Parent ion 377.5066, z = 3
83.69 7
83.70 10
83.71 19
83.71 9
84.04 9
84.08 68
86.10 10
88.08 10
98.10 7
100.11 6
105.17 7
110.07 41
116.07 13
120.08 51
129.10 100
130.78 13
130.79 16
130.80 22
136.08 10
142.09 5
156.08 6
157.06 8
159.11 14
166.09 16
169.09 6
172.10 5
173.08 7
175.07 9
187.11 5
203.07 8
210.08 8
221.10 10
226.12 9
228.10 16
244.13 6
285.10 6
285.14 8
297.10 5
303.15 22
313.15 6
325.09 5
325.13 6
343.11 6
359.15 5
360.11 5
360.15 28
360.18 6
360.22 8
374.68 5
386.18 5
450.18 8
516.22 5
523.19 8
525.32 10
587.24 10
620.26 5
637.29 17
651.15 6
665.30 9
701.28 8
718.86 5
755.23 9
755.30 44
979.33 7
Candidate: VSDKNHM[Oxidation]HF
Conf.: near certain, 99%
Theoretical neutral mass: 1129.4975 Da
Mass error: +0.4 ppm
Cleavages seen: 7 of 8
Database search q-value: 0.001
Annotation:
83.69 7 none
83.70 10 none
83.71 19 none
83.71 9 none
84.04 9 none
84.08 68 imm. K-NH3
86.10 10 none
88.08 10 none
98.10 7 none
100.11 6 none
105.17 7 none
110.07 41 imm. H
116.07 13 none
120.08 51 imm. F
129.10 100 none
130.78 13 none
130.79 16 none
130.80 22 none
136.08 10 none
142.09 5 none
156.08 6 none
157.06 8 none
159.11 14 a2
166.09 16 y1
169.09 6 none
172.10 5 none
173.08 7 none
175.07 9 none
187.11 5 b2
203.07 8 none
210.08 8 none
221.10 10 none
226.12 9 none
228.10 16 none
244.13 6 none
285.10 6 none
285.14 8 y2-H2O
297.10 5 none
303.15 22 y2
313.15 6 none
325.09 5 none
325.13 6 none
343.11 6 none
359.15 5 none
360.11 5 none
360.15 28 none
360.18 6 none
360.22 8 none
374.68 5 none
386.18 5 y3-CH4SO
450.18 8 y3
516.22 5 y8(2+)
523.19 8 none
525.32 10 none
587.24 10 y4
620.26 5 none
637.29 17 y5-CH4SO
651.15 6 none
665.30 9 none
701.28 8 y5
718.86 5 none
755.23 9 none
755.30 44 none
979.33 7 none

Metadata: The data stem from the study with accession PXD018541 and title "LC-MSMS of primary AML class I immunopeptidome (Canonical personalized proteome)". The biological source of the sample is Homo sapiens. Sample conditions: material: leukemic blasts; clinical group: acute myeloid leukemia; extract: MHC class I peptides. Protease digestion: not performed. Acquisition was done on Q Exactive HF.